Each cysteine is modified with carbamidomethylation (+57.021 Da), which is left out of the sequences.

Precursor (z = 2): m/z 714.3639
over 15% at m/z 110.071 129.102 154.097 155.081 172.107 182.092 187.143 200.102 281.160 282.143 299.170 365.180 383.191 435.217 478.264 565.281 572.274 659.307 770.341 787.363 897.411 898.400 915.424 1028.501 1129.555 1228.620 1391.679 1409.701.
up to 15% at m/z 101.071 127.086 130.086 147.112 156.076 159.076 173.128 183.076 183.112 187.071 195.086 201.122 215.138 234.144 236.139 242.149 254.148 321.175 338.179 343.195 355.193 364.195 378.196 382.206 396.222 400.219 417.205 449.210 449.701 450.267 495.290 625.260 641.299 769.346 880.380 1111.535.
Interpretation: QAVTIQQSHGGSSK
Match probability: 99%
Other candidates: none
Formula: C58H98N20O22; Theoretical neutral mass: 1426.7165 Da; Precursor error: -2.2 ppm; Matched intensity: 72%; Backbone bonds with an ion: 12 of 13; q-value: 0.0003
Peak labels: 147.11 -> y(1), 234.14 -> y(2), 321.18 -> y(3), 378.20 -> y(4), 435.22 -> y(5), 572.27 -> y(6), 659.31 -> y(7), 787.36 -> y(8), 915.42 -> y(9), 1028.50 -> y(10), 1129.56 -> y(11), 565.28 -> y(11)++, 1228.62 -> y(12), 200.10 -> b(2), 299.17 -> b(3), 400.22 -> b(4), 129.10 -> y(1)-H2O, 130.09 -> y(1)-NH3, 417.21 -> y(5)-H2O, 641.30 -> y(7)-H2O, 770.34 -> y(8)-NH3, 897.41 -> y(9)-H2O, 898.40 -> y(9)-NH3, 449.21 -> y(9)-H2O++, 449.70 -> y(9)-NH3++, 1111.54 -> y(11)-H2O, 182.09 -> b(2)-H2O, 183.08 -> b(2)-NH3, 281.16 -> b(3)-H2O, 282.14 -> b(3)-NH3, 382.21 -> b(4)-H2O, 383.19 -> b(4)-NH3, 495.29 -> b(5)-H2O, 101.07 -> a(1), 172.11 -> a(2), 173.13 -> int VT-CO, 183.11 -> int VT-H2O, 187.14 -> int TI-CO, 195.09 -> int HG, 201.12 -> int VT, 215.14 -> int TI, 242.15 -> int IQ, 343.20 -> int TIQ, 110.07 -> immonium H

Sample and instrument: Protease for the digest: trypsin. Instrument for these spectra: Q Exactive. Multiply charged fragments may be listed at their singly charged m/z, since the data were charge-deconvoluted.